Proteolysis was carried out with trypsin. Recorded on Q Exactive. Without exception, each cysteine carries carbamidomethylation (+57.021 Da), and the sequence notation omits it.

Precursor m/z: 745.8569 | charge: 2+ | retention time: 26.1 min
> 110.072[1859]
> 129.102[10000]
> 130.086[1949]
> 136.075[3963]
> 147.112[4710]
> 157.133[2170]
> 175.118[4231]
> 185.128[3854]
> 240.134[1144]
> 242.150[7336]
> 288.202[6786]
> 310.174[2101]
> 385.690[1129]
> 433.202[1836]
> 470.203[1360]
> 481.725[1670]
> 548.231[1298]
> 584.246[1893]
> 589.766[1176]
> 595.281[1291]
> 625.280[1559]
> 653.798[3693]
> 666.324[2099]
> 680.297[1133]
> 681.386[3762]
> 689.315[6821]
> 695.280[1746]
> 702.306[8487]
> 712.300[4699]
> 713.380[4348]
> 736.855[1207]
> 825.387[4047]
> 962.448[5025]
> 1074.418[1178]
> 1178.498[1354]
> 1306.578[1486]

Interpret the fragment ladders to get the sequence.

The neutral mass is 1489.699 Da for the 2+ precursor at m/z 745.8569.

Start at 19.018 (water plus a proton) and follow the y series from the C-terminus:
y1 147.112: +128.094 = K
y2 310.174: +163.062 = Y
y3 470.203: +160.029 = C(+57.02)
y4 584.246: +114.043 = N
y5 712.300: +128.054 = Q
y6 825.387: +113.087 = L/I
y7 962.448: +137.061 = H
y? 1306.578: +344.130 = a stretch of undetermined residues
Intact peptide (MH+) less the final y ion: 184.13 = a mass that would fit A + L/I

b ladder, read from the N-terminal end, beginning with a proton (1.007):
b2 185.128: +184.121 = a mass that would fit A + L/I
b3 242.150: +57.022 = G
b? 666.324: +424.174 = a stretch of undetermined residues

Joining the ladders at b 242.150 and y 962.448: 287.12 = a mass that would fit T + W

These steps get as far as <gap 184.121>G<gap 287.12>HLQNCYK, leaving the gaps open. Leu and Ile weigh the same, so both are written L.

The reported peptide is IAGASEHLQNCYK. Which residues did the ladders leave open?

IA accounts for the 184.121 gap (calc. 184.121).
ASE accounts for the 287.12 gap (calc. 287.112).
Peptide mass: 1489.698 Da (calculated).

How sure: almost certain
Fragment assignments: 129.10 = y1-H2O; 242.15 = b3; 689.32 = y12²⁺; 962.45 = y7; 147.11 = y1; 712.30 = y5; 825.39 = y6; 136.08 = imm Y; 185.13 = b2; 653.80 = y11²⁺; 157.13 = a2; 310.17 = y2; 666.32 = b7; 130.09 = y1-NH3; 584.25 = y4; 110.07 = imm H; 695.28 = y5-NH3; 481.73 = y7²⁺; 625.28 = y10²⁺; 1306.58 = y11; 470.20 = y3; 736.86 = p-H2O²⁺; 589.77 = y9²⁺; 680.30 = y12-H2O²⁺